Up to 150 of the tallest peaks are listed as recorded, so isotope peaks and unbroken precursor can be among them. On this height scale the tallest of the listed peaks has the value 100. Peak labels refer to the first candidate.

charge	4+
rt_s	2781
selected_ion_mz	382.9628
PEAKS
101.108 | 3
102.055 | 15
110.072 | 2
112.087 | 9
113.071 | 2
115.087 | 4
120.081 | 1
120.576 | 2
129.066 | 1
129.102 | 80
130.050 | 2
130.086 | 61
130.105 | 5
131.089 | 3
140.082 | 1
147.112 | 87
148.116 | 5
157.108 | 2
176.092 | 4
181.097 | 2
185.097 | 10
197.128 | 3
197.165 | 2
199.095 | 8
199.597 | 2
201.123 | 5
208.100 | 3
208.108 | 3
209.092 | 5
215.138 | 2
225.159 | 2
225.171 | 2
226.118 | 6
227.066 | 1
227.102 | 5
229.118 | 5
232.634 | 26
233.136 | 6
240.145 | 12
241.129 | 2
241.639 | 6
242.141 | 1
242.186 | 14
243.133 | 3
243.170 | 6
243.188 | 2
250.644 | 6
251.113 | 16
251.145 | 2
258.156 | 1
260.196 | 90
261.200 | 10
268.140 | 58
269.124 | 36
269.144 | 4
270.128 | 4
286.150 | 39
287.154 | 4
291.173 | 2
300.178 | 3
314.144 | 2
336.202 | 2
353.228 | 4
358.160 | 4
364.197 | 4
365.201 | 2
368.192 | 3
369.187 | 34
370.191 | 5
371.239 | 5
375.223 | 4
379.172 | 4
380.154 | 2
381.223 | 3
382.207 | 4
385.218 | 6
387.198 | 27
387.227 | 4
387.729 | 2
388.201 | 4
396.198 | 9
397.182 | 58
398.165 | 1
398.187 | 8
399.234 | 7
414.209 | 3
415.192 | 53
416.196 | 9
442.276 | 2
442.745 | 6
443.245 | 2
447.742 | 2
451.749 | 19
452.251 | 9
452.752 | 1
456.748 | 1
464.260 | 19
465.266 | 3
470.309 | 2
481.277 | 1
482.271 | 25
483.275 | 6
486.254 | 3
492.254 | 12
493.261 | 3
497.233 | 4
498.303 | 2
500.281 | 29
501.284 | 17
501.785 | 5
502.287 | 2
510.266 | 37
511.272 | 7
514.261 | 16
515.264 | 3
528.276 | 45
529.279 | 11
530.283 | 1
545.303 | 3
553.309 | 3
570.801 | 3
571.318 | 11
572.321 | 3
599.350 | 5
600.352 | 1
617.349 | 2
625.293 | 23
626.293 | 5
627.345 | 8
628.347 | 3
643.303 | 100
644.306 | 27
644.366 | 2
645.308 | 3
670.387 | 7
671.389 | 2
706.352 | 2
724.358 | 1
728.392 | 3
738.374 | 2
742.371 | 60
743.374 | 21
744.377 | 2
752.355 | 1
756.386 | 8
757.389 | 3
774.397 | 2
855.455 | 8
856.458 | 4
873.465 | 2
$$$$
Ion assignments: {"101.108": "K immonium", "102.055": "a1", "112.087": "R-NH3 immonium", "129.102": "y1-H2O", "130.086": "y1-NH3", "130.105": "y1-H2O 13C", "131.089": "y1-NH3 13C", "147.112": "y1", "148.116": "y1 13C", "199.095": "b3-H2O²⁺", "199.597": "b3-H2O²⁺ 13C", "201.123": "internal-VE-CO", "208.100": "b3²⁺", "215.138": "internal-EL-CO", "229.118": "internal-VE", "242.186": "y2-H2O", "243.133": "internal-EL", "243.170": "y2-NH3", "243.188": "y2-H2O 13C", "258.156": "a2", "260.196": "y2", "261.200": "y2 13C", "268.140": "b2-H2O", "269.124": "b2-NH3", "269.144": "b2-H2O 13C", "270.128": "b2-NH3 13C", "286.150": "b2", "287.154": "b2 13C", "358.160": "internal-LED", "375.223": "y3", "381.223": "internal-REL-H2O", "385.218": "internal-VER", "387.198": "a3", "387.227": "y6²⁺", "387.729": "y6²⁺ 13C", "388.201": "a3 13C", "397.182": "b3-H2O", "398.165": "b3-NH3", "398.187": "b3-H2O 13C", "399.234": "internal-REL", "415.192": "b3", "416.196": "b3 13C", "442.745": "y7-H2O²⁺", "443.245": "y7-H2O²⁺ 13C", "447.742": "b7-H2O²⁺", "451.749": "y7²⁺", "452.251": "y7²⁺ 13C", "452.752": "y7²⁺ 13C2", "456.748": "b7²⁺", "486.254": "y4-H2O", "498.303": "internal-RELV", "500.281": "a4", "501.284": "a4 13C", "502.287": "a4 13C2", "510.266": "b4-H2O", "511.272": "b4-H2O 13C", "514.261": "internal-RLED", "515.264": "internal-RLED 13C", "528.276": "b4", "529.279": "b4 13C", "530.283": "b4 13C2", "599.350": "a5", "600.352": "a5 13C", "617.349": "y5", "627.345": "b5", "628.347": "b5 13C", "728.392": "a6", "738.374": "b6-H2O", "756.386": "b6", "757.389": "b6 13C"}
Ranked matches: {"ERELVERLEDLK": "firm"}
PTMs: none
Formula: C65H113N19O23
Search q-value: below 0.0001
Protein match: Calcium uniporter protein, mitochondrial (Mcu, Q3UMR5)
Protein positions: 199-210
Observed mass: 1527.822 Da

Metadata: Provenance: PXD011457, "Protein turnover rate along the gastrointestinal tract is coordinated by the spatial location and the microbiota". Derived from Mus musculus. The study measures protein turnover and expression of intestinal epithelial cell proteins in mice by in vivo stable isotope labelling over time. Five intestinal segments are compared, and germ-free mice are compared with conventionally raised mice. Sample details: fraction: SAX fraction pH 3. Proteins were subjected to digestion with trypsin. Spectra were acquired by HCD fragmentation.